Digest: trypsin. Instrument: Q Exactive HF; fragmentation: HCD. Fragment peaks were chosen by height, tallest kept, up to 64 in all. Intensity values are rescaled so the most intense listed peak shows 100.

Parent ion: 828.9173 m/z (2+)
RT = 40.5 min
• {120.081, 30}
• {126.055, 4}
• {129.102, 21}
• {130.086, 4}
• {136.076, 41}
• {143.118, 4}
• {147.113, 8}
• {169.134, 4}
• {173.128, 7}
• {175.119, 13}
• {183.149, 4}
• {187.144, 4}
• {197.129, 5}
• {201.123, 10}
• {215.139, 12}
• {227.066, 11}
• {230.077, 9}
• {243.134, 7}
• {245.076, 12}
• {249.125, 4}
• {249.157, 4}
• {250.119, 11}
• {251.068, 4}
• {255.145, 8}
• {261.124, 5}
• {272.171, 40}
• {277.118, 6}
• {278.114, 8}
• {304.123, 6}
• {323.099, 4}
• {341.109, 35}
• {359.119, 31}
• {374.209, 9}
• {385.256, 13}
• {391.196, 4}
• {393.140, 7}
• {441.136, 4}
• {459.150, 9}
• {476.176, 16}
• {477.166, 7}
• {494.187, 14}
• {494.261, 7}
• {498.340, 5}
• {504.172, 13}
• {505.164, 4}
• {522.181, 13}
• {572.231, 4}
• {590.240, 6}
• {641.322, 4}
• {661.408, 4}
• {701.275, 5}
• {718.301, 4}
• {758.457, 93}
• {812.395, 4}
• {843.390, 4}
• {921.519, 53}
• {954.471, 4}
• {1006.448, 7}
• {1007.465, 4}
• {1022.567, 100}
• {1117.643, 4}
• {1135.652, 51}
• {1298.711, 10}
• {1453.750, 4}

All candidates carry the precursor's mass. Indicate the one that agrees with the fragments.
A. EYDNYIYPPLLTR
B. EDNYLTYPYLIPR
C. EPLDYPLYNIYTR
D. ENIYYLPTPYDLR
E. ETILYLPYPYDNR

B
Matched b and y ions per candidate: 3 for A, 13 for B, 1 for C, 1 for D and 1 for E.

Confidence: secure, 99%
Fragment assignments: 1022.567 is y8 | 758.457 is y6 | 921.519 is y7 | 1135.652 is y9 | 136.076 is imm(Y) | 272.171 is y2 | 341.109 is b3-H2O | 359.119 is b3 | 494.187 is a4 | 175.119 is y1 | 385.256 is y3 | 504.172 is b4-H2O | 522.181 is b4 | 215.139 is internal-LT | 245.076 is b2 | 227.066 is b2-H2O | 250.119 is internal-NY-CO | 1298.711 is y10 | 230.077 is internal-DN | 374.209 is internal-PYL | 278.114 is internal-NY | 255.145 is y2-NH3 | 393.140 is internal-DNY | 197.129 is internal-LT-H2O | 261.124 is internal-YP | 498.340 is y4 | 718.301 is b6-H2O | 391.196 is internal-NYL | 1117.643 is y9-H2O | 661.408 is y5 | 187.144 is internal-LT-CO